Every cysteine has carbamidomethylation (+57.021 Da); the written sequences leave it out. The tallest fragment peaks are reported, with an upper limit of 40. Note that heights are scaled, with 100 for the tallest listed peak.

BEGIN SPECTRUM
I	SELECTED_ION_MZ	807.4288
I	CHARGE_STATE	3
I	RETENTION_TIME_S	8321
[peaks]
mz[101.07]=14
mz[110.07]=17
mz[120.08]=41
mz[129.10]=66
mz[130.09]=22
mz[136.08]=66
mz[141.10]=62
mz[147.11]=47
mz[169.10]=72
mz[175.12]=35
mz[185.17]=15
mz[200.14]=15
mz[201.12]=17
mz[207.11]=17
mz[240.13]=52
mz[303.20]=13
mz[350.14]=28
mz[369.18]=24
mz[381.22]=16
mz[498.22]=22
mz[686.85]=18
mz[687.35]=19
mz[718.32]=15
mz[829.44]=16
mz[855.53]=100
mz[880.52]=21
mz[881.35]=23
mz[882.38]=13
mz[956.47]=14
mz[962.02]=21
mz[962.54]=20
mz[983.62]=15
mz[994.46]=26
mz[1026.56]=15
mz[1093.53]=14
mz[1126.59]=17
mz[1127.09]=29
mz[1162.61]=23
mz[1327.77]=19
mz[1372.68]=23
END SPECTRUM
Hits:
#1 PAAEEYGYIVTDQKPLSLAAGVK 99%
Precursor error: +0.4 ppm
Share of listed intensity explained: 71%
Bonds covered: 12 of 22
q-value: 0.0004
Protein match: Receptor-type tyrosine-protein phosphatase-like N (PTPRN, Q16849)
Protein's organism: Homo sapiens
What each peak is: 147.11 (y1) | 303.20 (y3) | 855.53 (y9) | 983.62 (y10) | 1327.77 (y13) | 880.52 (y17^2) | 962.02 (y18^2) | 1026.56 (y19^2) | 1126.59 (y21^2) | 169.10 (b2) | 240.13 (b3) | 369.18 (b4) | 498.22 (b5) | 718.32 (b7) | 994.46 (b9) | 1093.53 (b10) | 129.10 (y1-H2O) | 130.09 (y1-NH3) | 141.10 (a2) | 201.12 (int(VT)) | 350.14 (int(EYG)) | 101.07 (imm. Q) | 136.08 (imm. Y) | 1127.09 (y21^2 M+1)

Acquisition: Origin (species): Homo sapiens. Digested with trypsin. Acquisition details: instrument Q Exactive HF, fragmentation HCD.